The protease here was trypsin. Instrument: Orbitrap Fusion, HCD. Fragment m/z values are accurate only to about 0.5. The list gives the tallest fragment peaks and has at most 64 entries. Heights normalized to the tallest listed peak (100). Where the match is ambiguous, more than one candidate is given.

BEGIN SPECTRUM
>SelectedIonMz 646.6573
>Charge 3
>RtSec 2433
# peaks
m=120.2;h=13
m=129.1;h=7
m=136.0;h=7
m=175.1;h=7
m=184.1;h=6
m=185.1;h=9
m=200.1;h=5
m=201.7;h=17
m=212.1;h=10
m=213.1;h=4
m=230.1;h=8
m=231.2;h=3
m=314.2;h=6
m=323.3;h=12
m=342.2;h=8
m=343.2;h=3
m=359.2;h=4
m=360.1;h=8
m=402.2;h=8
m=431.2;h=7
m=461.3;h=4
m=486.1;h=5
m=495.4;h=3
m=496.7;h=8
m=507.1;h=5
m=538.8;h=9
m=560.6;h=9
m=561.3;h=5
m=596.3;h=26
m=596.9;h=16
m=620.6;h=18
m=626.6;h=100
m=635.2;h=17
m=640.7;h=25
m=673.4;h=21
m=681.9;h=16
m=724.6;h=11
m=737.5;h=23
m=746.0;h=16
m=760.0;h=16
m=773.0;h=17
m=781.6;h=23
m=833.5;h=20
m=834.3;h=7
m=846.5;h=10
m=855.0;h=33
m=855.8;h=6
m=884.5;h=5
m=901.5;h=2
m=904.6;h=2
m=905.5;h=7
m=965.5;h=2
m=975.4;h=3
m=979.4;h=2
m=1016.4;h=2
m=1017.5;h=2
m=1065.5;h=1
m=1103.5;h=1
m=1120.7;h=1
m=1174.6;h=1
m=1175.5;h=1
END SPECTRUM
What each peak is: 175.1: y1, 402.2: y3, 201.7: y3^2, 323.3: y5^2, 461.3: y7^2, 496.7: y8^2, 1120.7: y9, 560.6: y9^2, 596.3: y10^2, 681.9: y11^2, 746.0: y12^2, 781.6: y13^2, 855.0: y14^2, 905.5: y15^2, 230.1: b2, 1017.5: b9, 904.6: y7-NH3, 975.4: y8-NH3, 212.1: b2-H2O, 359.2: b3-H2O, 360.1: b3-NH3, 431.2: b4-NH3, 760.0: b13-H2O^2, 640.7: precursor-H2O^3, 120.2: imm. F
Top candidate: QTFAQK(+43.01)AQAFEQDRAR, 90%
Modified residues: carbamylation on K6
Formula: C82H128N28O27
Monoisotopic mass: 1936.9504 Da
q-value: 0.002
Observed mass: 1936.950 Da
Residues the ladder does not order: F10-E11, Q12-D13, R14-A15